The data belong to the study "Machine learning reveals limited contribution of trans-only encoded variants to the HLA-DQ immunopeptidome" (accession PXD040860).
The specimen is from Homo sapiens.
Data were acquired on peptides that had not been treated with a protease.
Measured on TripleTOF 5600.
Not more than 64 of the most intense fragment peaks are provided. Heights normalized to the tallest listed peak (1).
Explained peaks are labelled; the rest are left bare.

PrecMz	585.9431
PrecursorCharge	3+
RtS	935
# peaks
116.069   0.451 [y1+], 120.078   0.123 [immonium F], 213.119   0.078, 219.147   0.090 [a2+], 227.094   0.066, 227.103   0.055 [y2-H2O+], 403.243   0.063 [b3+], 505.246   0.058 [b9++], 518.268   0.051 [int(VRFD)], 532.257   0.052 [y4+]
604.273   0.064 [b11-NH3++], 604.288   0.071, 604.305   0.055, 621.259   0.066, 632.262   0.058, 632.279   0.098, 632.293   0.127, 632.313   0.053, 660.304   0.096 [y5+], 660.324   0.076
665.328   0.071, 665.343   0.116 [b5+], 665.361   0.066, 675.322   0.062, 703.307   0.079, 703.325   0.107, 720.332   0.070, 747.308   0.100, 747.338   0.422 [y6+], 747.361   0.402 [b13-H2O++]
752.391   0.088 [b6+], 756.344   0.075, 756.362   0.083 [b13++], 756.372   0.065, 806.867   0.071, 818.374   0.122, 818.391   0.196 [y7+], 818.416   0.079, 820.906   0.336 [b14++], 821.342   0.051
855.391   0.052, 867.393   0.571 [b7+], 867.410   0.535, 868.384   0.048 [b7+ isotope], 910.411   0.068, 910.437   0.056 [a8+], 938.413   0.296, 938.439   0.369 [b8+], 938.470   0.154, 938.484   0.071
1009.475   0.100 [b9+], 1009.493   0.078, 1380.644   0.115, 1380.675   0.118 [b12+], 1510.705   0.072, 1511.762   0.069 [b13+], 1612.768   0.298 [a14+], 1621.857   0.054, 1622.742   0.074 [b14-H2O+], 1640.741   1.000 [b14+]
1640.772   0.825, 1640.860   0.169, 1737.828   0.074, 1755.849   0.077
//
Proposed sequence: FVRFDSDAASQRMEP
ID confidence: almost certain
Modified residues: none; Calculated monoisotopic mass: 1754.8046 Da; Precursor error: +1.6 ppm; Protein match: HLA class I histocompatibility antigen, A alpha chain (HLA-A, P04439); Species: Homo sapiens; Measured neutral mass: 1754.807 Da